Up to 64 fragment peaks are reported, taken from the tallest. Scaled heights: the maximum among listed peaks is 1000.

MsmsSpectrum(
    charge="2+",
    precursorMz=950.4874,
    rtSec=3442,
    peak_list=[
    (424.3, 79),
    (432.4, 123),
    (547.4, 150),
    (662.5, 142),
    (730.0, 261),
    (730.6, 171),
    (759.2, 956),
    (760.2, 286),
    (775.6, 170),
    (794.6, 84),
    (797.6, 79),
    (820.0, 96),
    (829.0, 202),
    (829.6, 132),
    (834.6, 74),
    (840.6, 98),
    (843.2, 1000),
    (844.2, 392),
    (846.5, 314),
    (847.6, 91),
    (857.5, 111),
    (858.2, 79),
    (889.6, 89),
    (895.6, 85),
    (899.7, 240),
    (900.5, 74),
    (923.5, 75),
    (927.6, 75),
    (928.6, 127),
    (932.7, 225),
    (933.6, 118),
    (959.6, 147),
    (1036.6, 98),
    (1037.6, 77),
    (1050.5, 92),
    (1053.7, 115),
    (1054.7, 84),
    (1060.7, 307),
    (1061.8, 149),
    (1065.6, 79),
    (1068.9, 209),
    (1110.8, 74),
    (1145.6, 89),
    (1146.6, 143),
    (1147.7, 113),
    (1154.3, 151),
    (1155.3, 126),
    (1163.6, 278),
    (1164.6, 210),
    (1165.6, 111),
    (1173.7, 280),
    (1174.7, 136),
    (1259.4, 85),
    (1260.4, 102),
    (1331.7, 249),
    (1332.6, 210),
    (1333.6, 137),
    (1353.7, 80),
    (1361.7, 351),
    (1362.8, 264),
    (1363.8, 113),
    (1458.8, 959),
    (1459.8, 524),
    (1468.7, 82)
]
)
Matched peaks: y4 = 432.4, y5 +D = 547.4, y6 +D = 662.5, y7 +L = 775.6, y8 +A = 846.5, y9 +L = 959.6, y10 +T = 1060.7, y11 +L = 1173.7, y13 +GM = 1361.7, y14 +P = 1458.8, y14^2 = 730.0, y16^2 +PT = 829.0, y17^2 +G = 857.5, b8 = 840.6, b13 = 1353.7, b14 +D = 1468.7, b4-H2O = 424.3, b9-H2O = 923.5, b10-H2O = 1036.6, y8 iso1 = 847.6, b10-H2O iso1 = 1037.6, y10 iso1 = 1061.8, y11 iso1 = 1174.7, y13 iso1 = 1362.8, y14 iso1 = 1459.8
Likeliest peptide: WGPTPGMLTLALDDGSLR
Assignment confidence: very high
Other possibilities: n/a
Elemental formula: C84H134N22O26S
Theoretical neutral mass: 1898.9560 Da
Error: +2.2 ppm
Explained intensity: 42%
Backbone bonds with an ion: 12 of 17
Protein match: Uncharacterized protein (CHLRE_12g559850v5, A8JHR3)
Residues: 187-204
Stretches of unproven order: P3-T4, G6-M7, G15-R18

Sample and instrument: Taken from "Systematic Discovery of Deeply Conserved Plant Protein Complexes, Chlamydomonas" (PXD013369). Sample from Chlamydomonas reinhardtii. Sample details: run type: fraction series; material: whole cells; fraction: 50. The digestion used trypsin. The fragments were produced by CID. The fragment scans are low resolution (about ±0.5 m/z).